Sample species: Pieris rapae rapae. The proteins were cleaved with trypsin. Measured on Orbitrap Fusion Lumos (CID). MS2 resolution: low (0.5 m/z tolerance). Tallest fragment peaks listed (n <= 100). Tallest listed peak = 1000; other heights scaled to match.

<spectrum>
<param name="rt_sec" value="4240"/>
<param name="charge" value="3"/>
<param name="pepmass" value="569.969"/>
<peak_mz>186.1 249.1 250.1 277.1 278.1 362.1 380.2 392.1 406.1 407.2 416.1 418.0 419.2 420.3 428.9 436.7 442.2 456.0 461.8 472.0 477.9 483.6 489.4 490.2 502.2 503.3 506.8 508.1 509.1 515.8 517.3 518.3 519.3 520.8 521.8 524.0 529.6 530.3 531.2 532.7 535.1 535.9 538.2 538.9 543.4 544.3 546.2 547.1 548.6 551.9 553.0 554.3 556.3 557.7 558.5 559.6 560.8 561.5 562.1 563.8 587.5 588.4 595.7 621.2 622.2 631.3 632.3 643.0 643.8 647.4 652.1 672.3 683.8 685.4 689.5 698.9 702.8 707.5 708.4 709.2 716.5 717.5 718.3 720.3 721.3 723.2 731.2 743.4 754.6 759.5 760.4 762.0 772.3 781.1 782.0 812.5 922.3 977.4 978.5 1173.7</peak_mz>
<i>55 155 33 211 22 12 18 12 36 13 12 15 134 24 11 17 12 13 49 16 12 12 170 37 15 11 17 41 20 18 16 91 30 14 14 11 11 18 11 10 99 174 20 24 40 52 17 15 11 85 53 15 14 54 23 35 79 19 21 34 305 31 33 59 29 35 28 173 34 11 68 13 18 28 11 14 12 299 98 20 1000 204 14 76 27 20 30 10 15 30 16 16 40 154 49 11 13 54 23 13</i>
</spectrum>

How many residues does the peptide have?
The peptide is 15 residues long.

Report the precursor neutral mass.
1706.885 Da; that is (m/z − 1.00728) times 3.

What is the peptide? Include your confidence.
{"FEEEPVPHADIALLK": "99%"}

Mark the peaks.
y13(2+) = 716.5 | y11(2+) = 587.5 | y13-H2O(2+) = 707.5 | b2 = 277.1 | y12-H2O(2+) = 643.0 | y9(2+) = 489.4 | a2 = 249.1 | y14(2+) = 781.1 | b4 = 535.1 | y12(2+) = 652.1 | y9 = 977.4 | b3 = 406.1 | b6 = 731.2 | y10(2+) = 538.9 | y9 iso1 = 978.5 | b3 iso1 = 407.2

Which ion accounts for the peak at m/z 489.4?
m/z 489.4 is labelled y9(2+), which refers to the last 9 residues (PHADIALLK), charge 2+.

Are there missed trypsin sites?
No site was missed.

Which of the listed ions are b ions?
b2, b3, b4 and b6.

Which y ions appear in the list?
y9, y10, y11, y12, y13 and y14.